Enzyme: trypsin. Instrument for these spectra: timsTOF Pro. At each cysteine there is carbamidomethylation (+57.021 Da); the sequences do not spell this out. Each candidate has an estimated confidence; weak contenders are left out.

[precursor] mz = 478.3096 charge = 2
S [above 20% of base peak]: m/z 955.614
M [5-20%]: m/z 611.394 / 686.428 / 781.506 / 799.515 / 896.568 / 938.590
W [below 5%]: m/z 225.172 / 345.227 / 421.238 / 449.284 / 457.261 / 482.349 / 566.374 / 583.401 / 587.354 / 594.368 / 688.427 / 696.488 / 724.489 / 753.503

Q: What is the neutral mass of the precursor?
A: It is 954.605 Da, since (m/z − 1.00728) × 2 gives that value.

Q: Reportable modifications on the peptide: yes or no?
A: Nope.

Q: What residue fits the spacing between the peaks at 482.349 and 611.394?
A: The spacing of 129.045 matches glutamate (E), whose residue mass is 129.043.

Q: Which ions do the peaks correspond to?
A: y3 +LGR = 345.227, y5 +LE = 587.354, y6 +V = 686.428, y7 +L = 799.515, b4 = 482.349, b5 +E = 611.394, b6 +L = 724.489, b7 +G = 781.506, b5-NH3 = 594.368, a5 = 583.401, a6 = 696.488, a7 = 753.503, p = 955.614

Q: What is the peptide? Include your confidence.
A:
1) RLVLELGR (99%)

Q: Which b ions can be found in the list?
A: b4, b5, b6 and b7.

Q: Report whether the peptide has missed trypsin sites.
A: n = 1; after R1.

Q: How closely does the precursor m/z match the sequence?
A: Referenced to the computed m/z of 478.3060, the error is +7.5 ppm.